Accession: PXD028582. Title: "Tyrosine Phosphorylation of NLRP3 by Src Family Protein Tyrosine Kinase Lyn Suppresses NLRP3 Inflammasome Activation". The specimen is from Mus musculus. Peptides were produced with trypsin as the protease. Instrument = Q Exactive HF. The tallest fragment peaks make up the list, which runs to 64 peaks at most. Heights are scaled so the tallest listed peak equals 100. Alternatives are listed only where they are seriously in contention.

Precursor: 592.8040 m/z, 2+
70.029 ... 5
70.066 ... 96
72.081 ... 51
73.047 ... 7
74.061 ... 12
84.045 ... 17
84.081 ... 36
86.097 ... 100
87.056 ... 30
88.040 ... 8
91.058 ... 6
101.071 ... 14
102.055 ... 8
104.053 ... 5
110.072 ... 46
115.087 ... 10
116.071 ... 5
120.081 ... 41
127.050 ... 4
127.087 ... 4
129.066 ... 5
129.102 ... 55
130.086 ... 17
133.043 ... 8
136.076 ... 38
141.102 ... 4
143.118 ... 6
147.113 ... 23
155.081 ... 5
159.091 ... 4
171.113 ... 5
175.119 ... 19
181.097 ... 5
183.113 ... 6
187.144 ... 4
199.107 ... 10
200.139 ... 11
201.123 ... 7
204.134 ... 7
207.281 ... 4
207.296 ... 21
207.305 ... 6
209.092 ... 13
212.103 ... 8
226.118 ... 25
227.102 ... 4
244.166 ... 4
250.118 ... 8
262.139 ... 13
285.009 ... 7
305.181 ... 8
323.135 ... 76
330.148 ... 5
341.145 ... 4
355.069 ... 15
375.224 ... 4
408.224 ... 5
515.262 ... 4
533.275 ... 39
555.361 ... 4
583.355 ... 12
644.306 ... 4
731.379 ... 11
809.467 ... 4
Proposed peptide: EPNLPTPMTGK (near certain, 99%)
Elemental formula: C51H85N13O17S
Mass error: +2.3 ppm
Protein match: Trinucleotide repeat-containing gene 6B protein (Tnrc6b, Q8BKI2)
Precursor neutral mass: 1183.593 Da
Order not fixed by the main ion series: E1-P2, P5-T6, P7-M8
Explained peaks: y1 147.113, y2 204.134, y3 305.181, y5 533.275, y7 731.379, b2 227.102, b3 341.145, y1-H2O 129.102, y1-NH3 130.086, y5-H2O 515.262, b2-H2O 209.092, b3-H2O 323.135, a1 102.055, a2 199.107, int(PN) 212.103, int(TPM) 330.148, P immonium 70.066, T immonium 74.061, E-H2O immonium 84.045, K-NH3 immonium 84.081, L/I immonium 86.097, N immonium 87.056, M immonium 104.053